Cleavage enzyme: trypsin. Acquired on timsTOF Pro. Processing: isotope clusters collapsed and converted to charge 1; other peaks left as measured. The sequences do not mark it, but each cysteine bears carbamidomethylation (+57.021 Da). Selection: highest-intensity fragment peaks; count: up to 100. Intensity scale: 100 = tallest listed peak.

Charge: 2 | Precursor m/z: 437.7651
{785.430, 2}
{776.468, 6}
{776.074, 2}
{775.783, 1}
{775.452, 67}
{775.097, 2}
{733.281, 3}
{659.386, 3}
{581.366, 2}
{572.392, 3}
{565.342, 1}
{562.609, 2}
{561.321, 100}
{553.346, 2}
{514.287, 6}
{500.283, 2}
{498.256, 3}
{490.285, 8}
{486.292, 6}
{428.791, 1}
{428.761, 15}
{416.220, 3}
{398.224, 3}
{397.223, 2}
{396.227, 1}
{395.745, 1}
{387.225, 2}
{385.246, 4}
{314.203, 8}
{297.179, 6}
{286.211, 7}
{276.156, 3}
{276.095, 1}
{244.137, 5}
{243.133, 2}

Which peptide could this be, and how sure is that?
VK[hydroxyisobutyryl]ATLEK (prob. 90%)

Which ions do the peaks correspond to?
- 243.13: int. LE
- 276.16: y2
- 286.21: a2
- 297.18: b2-NH3
- 314.20: b2
- 385.25: b3
- 387.23: int. K[hydroxyisobutyryl]AT
- 428.76: parent-H2O(2+)
- 486.29: b4
- 490.29: y4
- 561.32: y5
- 581.37: b5-H2O
- 775.45: y6